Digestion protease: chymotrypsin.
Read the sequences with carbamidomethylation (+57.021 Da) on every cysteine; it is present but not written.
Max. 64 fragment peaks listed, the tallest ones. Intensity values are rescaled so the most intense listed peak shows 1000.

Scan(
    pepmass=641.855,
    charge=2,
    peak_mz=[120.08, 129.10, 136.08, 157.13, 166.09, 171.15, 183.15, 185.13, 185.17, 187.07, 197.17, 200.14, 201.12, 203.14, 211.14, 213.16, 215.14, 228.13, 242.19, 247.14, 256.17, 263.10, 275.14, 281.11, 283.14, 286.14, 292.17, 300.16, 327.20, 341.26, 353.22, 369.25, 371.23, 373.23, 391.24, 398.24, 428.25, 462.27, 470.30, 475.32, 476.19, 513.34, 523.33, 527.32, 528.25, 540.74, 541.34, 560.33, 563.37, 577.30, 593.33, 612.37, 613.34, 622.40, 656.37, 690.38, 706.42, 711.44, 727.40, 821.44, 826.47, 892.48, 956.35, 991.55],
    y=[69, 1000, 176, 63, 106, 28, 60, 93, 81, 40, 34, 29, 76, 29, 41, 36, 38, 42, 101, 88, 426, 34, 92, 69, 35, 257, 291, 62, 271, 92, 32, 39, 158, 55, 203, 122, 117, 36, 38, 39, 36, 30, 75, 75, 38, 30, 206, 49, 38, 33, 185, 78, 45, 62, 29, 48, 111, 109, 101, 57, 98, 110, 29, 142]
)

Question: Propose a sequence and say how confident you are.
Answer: YKVADIKLADF 99%

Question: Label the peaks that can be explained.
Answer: 166.09: y1, 281.11: y2, 593.33: y5, 706.42: y6, 821.44: y7, 892.48: y8, 991.55: y9, 560.33: y10 2+, 292.17: b2, 391.24: b3, 462.27: b4, 577.30: b5, 690.38: b6, 263.10: y2-H2O, 275.14: b2-NH3, 373.23: b3-H2O, 286.14: int(VAD), 300.16: int(ADI), 428.25: int(ADIK), 470.30: int(DIKL), 120.08: imm(F), 136.08: imm(Y)

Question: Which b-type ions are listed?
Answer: b2, b3, b4, b5 and b6.

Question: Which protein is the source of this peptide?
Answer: Adenosylhomocysteinase (ahcy-1, P27604), residues 8 to 18.

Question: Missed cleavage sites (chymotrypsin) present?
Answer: 2; cleavage was missed after Y1 and L8.